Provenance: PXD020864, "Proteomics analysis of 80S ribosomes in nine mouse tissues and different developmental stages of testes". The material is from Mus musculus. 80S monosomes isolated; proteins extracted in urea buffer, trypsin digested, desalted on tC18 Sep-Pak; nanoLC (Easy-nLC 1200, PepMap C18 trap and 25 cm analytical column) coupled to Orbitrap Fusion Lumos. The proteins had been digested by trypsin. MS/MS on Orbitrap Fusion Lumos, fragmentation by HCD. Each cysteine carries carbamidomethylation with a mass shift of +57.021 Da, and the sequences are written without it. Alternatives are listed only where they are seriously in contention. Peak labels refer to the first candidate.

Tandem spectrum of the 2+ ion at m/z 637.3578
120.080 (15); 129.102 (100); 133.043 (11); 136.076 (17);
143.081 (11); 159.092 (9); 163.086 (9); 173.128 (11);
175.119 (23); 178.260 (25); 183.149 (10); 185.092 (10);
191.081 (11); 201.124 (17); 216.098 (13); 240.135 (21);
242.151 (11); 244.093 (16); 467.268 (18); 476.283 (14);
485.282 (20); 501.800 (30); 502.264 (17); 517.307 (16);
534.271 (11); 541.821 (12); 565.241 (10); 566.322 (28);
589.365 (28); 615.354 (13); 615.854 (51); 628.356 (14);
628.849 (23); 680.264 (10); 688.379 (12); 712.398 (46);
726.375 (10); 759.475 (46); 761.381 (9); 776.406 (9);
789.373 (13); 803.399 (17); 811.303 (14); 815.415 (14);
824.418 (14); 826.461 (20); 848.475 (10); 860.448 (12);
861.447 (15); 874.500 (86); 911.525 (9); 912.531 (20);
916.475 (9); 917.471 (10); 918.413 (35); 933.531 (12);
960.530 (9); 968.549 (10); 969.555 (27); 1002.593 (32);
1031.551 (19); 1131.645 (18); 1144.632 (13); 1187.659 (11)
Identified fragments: y1 +R at 175.12 | y4 +LTS at 476.28 | y5 +I at 589.37 | y7 +GL at 759.48 | y8 +D at 874.50 | y9 +K at 1002.59 | y9^2 at 501.80 | y10 +E at 1131.65 | y10^2 at 566.32 | b1 +(carb)-V at 143.08 | b8 at 911.53 | precursor-H2O^2 at 628.36 | precursor-NH3^2 at 628.85
Interpretation: (carb)-VEKDGLILTSR - probable
Modifications: carbamylation on the N-terminus
Formula: C54H96N16O19
Precursor error: -2.1 ppm
Matched intensity: 29%
Backbone bonds with an ion: 8 of 10
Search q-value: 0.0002
From protein: Parkinson disease protein 7 homolog (Park7, Q99LX0)
Location: 146-156
Protein's organism: Mus musculus
Precursor neutral mass: 1272.701 Da